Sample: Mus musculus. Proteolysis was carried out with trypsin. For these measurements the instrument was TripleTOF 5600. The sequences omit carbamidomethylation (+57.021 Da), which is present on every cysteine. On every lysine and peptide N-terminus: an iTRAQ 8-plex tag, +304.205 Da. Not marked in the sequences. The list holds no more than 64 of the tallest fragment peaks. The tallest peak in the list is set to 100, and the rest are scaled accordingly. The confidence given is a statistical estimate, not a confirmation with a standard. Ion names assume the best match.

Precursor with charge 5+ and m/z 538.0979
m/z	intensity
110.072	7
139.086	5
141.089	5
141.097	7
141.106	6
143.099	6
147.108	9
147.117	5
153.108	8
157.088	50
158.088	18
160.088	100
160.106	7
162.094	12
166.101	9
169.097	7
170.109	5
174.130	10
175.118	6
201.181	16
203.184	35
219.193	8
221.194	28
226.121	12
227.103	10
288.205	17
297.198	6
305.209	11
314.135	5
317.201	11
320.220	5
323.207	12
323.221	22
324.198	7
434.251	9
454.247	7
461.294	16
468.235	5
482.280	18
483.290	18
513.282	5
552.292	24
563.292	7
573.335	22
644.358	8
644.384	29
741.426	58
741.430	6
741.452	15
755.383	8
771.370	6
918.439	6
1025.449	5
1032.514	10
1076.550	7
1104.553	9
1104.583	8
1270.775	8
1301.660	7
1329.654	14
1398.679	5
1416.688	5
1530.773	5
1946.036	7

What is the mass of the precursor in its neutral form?
2685.453 Da, found by subtracting 1.00728 from the m/z and multiplying the difference by 5.

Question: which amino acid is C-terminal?
Arginine, written R.

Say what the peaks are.
741.426: y7, 644.384: y6, 552.292: b7^2, 573.335: y5, 288.205: y2, 1329.654: b9, 1032.514: b6, 434.251: b1, 1270.775: y9, 1301.660: a9, 1946.036: b12, 563.292: b2, 175.118: y1, 918.439: b5-NH3, 468.235: b5^2, 1398.679: b10-H2O, 1416.688: b10, 314.135: PES internal

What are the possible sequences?
EESREPAPESPKPAGVEIR (prob. 99%)

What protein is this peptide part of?
Dihydropyrimidinase-like 3 (Dpysl3, E9PWE8), residues 92 to 110.

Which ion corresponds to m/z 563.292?
mz=563.292; ion=b2; description=the first 2 residues (EE), charge 1+

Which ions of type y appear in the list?
y1, y2, y5, y6, y7 and y9.

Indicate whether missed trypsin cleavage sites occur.
Yes, 1: after R4.